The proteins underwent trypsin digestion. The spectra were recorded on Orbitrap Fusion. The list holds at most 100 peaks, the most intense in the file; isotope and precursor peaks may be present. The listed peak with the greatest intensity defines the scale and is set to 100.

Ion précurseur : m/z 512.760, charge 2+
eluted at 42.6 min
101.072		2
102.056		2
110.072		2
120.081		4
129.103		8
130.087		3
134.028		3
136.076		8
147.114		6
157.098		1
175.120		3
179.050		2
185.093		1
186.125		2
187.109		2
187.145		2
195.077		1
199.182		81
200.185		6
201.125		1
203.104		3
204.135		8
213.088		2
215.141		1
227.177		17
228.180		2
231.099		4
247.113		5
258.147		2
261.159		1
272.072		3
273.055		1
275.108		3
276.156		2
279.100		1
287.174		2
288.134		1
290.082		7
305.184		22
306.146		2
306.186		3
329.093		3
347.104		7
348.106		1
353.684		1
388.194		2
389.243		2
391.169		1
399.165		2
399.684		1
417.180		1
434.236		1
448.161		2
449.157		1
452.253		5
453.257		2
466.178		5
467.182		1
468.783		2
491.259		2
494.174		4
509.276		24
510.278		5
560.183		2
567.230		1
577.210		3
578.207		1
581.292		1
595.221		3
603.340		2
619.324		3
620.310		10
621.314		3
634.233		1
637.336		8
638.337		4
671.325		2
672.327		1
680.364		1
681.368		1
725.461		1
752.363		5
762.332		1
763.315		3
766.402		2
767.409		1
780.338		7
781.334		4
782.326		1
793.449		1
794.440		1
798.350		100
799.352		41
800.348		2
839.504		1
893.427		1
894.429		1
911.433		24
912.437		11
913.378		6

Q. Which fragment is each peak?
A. 147.11 -> y1+; 204.14 -> y2+; 305.18 -> y3+; 452.25 -> y4+; 509.28 -> y5+; 637.34 -> y6+; 798.35 -> y7+; 911.43 -> y8+; 227.18 -> b2+; 388.19 -> b3+; 129.10 -> y1-H2O+; 130.09 -> y1-NH3+; 186.13 -> y2-H2O+; 187.11 -> y2-NH3+; 287.17 -> y3-H2O+; 491.26 -> y5-H2O+; 619.32 -> y6-H2O+; 620.31 -> y6-NH3+; 780.34 -> y7-H2O+; 391.17 -> y7-NH3++; 893.43 -> y8-H2O+; 199.18 -> a2+; 247.11 -> int. IC[+58.0055]-CO; 275.11 -> int. IC[+58.0055]; 288.13 -> int. GFT-H2O; 290.08 -> int. C[+58.0055]Q; 306.15 -> int. GFT; 347.10 -> int. C[+58.0055]QG; 494.17 -> int. C[+58.0055]QGF; 101.07 -> imm(Q); 120.08 -> imm(F); 200.19 -> a2+ isotope; 228.18 -> b2+ isotope; 306.19 -> y3+ isotope; 348.11 -> int. C[+58.0055]QG isotope; 453.26 -> y4+ isotope; 510.28 -> y5+ isotope; 621.31 -> y6-NH3+ isotope; 638.34 -> y6+ isotope; 799.35 -> y7+ isotope; 912.44 -> y8+ isotope

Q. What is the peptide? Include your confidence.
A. IIC[+58.0055]QGFTGK
Est. probability: 99%